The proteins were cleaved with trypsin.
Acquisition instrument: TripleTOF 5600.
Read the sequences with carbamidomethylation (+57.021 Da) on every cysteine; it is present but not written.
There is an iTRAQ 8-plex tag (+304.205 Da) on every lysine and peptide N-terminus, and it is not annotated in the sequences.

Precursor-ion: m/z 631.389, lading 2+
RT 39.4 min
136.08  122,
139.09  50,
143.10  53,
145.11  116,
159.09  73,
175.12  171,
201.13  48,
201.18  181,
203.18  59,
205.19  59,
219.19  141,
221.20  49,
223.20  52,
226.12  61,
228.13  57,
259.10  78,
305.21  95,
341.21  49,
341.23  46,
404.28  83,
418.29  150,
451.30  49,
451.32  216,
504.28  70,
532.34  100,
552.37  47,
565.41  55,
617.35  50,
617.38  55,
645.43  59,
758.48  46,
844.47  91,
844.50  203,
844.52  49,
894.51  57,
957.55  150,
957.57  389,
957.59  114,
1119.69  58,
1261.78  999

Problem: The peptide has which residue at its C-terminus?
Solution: That is arginine (R).

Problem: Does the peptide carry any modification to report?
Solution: No, none.

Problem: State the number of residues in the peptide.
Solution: It contains 8 residues.

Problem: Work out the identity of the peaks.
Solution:
175.12: y_1
504.28: y_4
844.50: y_7
418.29: b_1
532.34: b_2
645.43: b_3
1261.78: p

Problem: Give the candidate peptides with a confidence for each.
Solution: INIILSER
Probability: 98%
Next best: nothing close

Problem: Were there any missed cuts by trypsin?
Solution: None.